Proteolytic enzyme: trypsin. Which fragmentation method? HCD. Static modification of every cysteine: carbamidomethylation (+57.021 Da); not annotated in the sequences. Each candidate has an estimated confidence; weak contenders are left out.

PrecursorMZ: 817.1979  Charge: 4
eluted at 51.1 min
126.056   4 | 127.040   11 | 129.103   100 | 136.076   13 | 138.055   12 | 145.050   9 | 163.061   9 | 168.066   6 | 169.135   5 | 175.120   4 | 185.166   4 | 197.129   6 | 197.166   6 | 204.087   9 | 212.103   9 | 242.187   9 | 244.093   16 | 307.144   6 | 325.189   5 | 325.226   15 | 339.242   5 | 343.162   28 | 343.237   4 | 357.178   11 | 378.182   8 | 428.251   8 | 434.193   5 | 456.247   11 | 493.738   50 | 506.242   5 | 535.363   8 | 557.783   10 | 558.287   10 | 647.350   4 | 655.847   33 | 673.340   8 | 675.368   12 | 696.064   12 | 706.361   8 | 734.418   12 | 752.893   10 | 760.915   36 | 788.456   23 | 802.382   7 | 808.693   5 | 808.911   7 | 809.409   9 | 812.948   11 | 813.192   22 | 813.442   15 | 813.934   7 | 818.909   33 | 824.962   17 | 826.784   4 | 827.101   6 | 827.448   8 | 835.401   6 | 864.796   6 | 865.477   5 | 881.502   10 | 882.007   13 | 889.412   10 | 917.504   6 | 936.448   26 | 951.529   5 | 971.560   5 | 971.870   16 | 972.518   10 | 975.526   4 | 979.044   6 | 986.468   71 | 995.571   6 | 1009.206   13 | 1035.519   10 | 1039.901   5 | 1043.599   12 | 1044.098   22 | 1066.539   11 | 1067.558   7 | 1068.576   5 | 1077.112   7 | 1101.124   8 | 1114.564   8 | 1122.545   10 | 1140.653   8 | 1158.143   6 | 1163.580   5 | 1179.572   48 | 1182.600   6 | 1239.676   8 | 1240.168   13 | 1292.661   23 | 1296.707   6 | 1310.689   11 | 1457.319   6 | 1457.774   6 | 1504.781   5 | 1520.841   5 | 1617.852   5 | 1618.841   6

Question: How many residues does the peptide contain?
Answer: Length: 29 residues.

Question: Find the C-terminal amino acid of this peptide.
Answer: Residue: arginine (R).

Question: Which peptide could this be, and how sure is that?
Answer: KITSSSAIYDNPNLIKPIPVKPSENQQQR
Assignment confidence: high

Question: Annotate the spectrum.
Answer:
mz,ion
136.08,Y immonium
175.12,y1
242.19,b2
325.19,internal PNL
325.23,b3-18
339.24,internal IKP
343.24,b3
493.74,y8(2+)
535.36,internal PIPVK
557.78,y9(2+)
558.29,y9(2+) iso1
655.85,y11(2+)
673.34,y5
675.37,b7
696.06,y18(3+)
752.89,b14(2+)
760.92,y13(2+)
788.46,b8
802.38,y6
812.95,precursor-17(4+)
813.19,precursor-17(4+) iso1
813.44,precursor-17(4+) iso2
824.96,y14(2+)
826.78,y21(3+)
881.50,y15(2+)
882.01,y15(2+) iso1
889.41,y7
951.53,b9
986.47,y8
1043.60,y18(2+)
1044.10,y18(2+) iso1
1066.54,b10
1114.56,y9
1140.65,b21(2+)
1158.14,y20(2+)
1163.58,b11-17
1239.68,y21(2+)
1240.17,y21(2+) iso1
1292.66,y11-18
1310.69,y11
1504.78,b14
1520.84,y13
1617.85,b15

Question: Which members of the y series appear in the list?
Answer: y1, y5, y6, y7, y8, y9, y11, y13, y14, y15, y18, y20 and y21.

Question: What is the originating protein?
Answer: mRNA-decapping enzyme 1B (DCP1B, Q8IZD4), residues 183 to 211.

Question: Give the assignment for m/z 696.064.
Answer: m/z 696.064 is identified as y18(3+), representing the last 18 residues (PNLIKPIPVKPSENQQQR), charge 3+.

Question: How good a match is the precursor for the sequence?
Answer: Since the calculated m/z is 817.1939, the error works out to +4.9 ppm.